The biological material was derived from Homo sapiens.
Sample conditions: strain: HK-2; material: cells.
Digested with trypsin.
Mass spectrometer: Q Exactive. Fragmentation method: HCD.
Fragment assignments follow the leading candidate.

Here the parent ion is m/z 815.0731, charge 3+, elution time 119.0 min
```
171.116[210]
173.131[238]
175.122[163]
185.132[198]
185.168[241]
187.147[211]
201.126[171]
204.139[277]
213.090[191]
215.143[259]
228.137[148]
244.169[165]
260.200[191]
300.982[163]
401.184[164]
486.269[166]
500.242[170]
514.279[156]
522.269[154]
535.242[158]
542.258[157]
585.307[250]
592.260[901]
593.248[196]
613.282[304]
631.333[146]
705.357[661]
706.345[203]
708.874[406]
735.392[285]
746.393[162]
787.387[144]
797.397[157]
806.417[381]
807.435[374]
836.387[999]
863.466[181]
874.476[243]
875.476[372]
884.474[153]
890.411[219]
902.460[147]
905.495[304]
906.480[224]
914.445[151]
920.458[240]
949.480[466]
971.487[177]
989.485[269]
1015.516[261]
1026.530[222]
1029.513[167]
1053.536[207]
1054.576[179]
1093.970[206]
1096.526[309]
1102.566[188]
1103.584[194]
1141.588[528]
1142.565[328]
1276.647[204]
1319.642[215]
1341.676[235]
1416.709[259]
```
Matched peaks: 204.139 [y(2)], 535.242 [y(5)], 592.260 [y(6)], 705.357 [y(7)], 836.387 [y(8)], 949.480 [y(9)], 1096.526 [y(10)], 171.116 [b(2)], 514.279 [b(5)], 920.458 [b(9)], 902.460 [b(9)-H2O], 244.169 [a(3)]
Suggested sequence: AVTLEASFTPDSQFIMIGSEDGK
Reliability: 0.90
Also possible: none
Modifications: none
Chemical formula: C107H167N25O38S
Organism: Homo sapiens
Measured neutral mass: 2442.197 Da
Residues whose order the peaks leave open: A1-V2, T3-E5, A6-T9, P10-Q13, S19-D21, G22-K23